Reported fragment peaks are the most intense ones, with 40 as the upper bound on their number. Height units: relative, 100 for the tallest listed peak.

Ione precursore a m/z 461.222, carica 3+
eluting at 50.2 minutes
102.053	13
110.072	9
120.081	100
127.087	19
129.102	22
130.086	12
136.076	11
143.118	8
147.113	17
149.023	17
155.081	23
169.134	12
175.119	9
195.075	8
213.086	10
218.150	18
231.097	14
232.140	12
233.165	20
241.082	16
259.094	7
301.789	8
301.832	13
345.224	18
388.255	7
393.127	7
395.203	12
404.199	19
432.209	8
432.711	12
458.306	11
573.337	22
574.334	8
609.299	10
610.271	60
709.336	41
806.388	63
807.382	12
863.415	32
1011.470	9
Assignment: EEIFGPVC(+119.00)AVAK, strong
PTMs: cysteinylation on C8 | Formula: C60H96N14O19S2 | Calculated monoisotopic mass: 1380.6418 Da | Matched intensity: 62% | Backbone bonds with an ion: 8 of 11 | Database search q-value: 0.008 | From protein: Aldehyde dehydrogenase (SMACR_08869, A0A8S8ZEQ2) | Protein's organism: Sordaria macrospora
Interpreted peaks: y(1) +K at 147.11, y(2) +A at 218.15, y(4) +AV at 388.26, y(5) +C(+119.00) at 610.27, y(6) +V at 709.34, y(7) +P at 806.39, y(8) +G at 863.42, y(8)(2+) at 432.21, b(2) +EE at 259.09, y(1)-H2O at 129.10, y(1)-NH3 at 130.09, b(2)-H2O at 241.08, a(2) at 231.10, GP-CO internal at 127.09, GP internal at 155.08, VC(+119.00)A internal at 393.13, Imm-F at 120.08

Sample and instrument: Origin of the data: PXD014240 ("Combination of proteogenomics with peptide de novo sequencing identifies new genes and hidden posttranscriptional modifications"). Organism of origin: Sordaria macrospora. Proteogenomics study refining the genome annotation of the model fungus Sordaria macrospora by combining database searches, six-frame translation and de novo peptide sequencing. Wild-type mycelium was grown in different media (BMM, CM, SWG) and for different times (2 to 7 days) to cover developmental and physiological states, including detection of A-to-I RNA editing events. The sample: strain: R19027 (wild type); genotype: wild type; genome: PRJNA391581; material: mycelium; time: 7 days; medium: BMM liquid medium; method: trypsin digestion, pH 8. Protease: trypsin.